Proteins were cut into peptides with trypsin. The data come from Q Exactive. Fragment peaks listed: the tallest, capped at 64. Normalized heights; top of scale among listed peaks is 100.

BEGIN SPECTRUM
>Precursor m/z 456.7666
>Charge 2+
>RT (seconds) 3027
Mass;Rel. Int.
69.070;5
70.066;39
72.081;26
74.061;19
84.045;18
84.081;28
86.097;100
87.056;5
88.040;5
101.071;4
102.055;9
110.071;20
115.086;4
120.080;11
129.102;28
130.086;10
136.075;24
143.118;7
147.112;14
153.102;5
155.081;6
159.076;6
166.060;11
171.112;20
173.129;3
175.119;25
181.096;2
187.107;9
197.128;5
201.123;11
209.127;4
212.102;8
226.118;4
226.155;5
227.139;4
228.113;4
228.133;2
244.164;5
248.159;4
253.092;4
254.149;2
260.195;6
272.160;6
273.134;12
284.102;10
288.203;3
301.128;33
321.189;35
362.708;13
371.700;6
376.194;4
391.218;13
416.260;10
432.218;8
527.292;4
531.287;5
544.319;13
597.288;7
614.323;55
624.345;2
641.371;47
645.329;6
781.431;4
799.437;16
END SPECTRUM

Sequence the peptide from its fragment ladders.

Taking the precursor at m/z 456.7666 with its charge of 2+, we get a neutral mass of 911.519 Da.

We read the y series from the C-terminus, starting from water plus a proton (19.018):
y1 175.119: +156.101 = R
y2 288.203: +113.084 = L/I
y3 416.260: +128.057 = Q
y4 544.319: +128.059 = Q
y5 641.371: +97.052 = P
y7 799.437: +158.066 = maybe A + S, or G + T; order not shown
Last y ion to MH+: 113.09 = L/I

b ions, from the N-terminus, starting at a proton (1.007):
b2 171.112: +170.105 = maybe A + V, or G + L/I; order not shown
b3 272.160: +101.048 = T

Joining the ladders at b 171.112 and y 799.437: 57.02 = G

IGTPQQLR matches; calculated mass 911.519 Da. The masses do not tell L from I, so that choice is not read from the ladders.

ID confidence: 99%
Labelled peaks: imm P = 70.066, imm T = 74.061, imm Q-NH3 = 84.045, imm L/I = 86.097, imm Q = 101.071, a2 = 143.118, b2-H2O = 153.102, int GT = 159.076, b2 = 171.112, y1 = 175.119, int PQ = 226.118, a3 = 244.164, b3-H2O = 254.149, b3 = 272.160, y2 = 288.203, y5^2 = 321.189, y6-H2O^2 = 362.708, y7-H2O^2 = 391.218, y3 = 416.260, y4-NH3 = 527.292, y4 = 544.319, y5-NH3 = 624.345, y5 = 641.371, y7-H2O = 781.431, y7 = 799.437